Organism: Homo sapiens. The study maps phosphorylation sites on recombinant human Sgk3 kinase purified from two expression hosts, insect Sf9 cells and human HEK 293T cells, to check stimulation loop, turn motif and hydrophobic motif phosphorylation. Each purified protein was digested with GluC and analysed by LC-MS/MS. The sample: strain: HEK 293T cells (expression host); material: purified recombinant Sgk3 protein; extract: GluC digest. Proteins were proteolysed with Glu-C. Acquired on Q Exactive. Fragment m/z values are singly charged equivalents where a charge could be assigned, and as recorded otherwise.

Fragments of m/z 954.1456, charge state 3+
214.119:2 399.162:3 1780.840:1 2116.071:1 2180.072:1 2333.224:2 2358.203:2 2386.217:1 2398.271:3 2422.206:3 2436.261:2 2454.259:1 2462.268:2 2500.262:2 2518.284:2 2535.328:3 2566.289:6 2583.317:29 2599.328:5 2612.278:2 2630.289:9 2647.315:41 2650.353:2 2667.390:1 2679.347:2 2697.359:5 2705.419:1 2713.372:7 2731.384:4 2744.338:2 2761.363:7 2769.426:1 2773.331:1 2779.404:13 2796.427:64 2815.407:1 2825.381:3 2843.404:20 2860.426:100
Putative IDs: {"VNPQNKAARLQISM[Oxidation]C[Carbamidomethyl]QKKAKEHNE + a sodium ion in place of a proton (+21.982 Da) (site open)": "about even"}
Interpreted peaks:
214.119,b2
399.162,y3
2116.071,y18-CH4SO
2180.072,y18
2358.203,y20-CH4SO
2398.271,b21-CH4SO
2422.206,y20
2462.268,b21
2535.328,b22-CH4SO
2583.317,y22-CH4SO
2599.328,b22
2630.289,y22-NH3
2647.315,y22
2697.359,y23-CH4SO
2713.372,b23
2744.338,y23-NH3
2761.363,y23
2860.426,precursor